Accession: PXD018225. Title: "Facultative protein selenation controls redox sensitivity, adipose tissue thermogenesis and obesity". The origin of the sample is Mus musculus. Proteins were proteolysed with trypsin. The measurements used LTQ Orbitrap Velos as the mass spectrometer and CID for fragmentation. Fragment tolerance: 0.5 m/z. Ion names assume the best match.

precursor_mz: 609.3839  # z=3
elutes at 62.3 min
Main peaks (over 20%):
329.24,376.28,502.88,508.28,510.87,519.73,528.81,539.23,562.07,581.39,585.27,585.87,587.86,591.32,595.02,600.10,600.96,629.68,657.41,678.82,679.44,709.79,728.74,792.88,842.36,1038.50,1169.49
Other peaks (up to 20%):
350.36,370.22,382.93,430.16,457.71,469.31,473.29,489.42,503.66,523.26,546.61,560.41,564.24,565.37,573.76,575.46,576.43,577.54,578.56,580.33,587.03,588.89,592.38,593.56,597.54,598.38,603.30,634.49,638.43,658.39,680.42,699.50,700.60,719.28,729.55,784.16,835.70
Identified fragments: y1 (376.28) | y5 (1038.50) | y5²⁺ (519.73) | y6 (1169.49) | y6²⁺ (585.27) | b4²⁺ (329.24) | b6²⁺ (430.16) | b4 or b8²⁺ (657.41)
Proposed peptide: VK[TMT6plex]EAMAPK[TMT6plex]HK[TMT6plex], 50% or [TMT6plex]-ENIANK[TMT6plex]HAIK[TMT6plex] selected as M+1, 10%
The evidence is split between these peptides.
Neutral mass: 1825.130 Da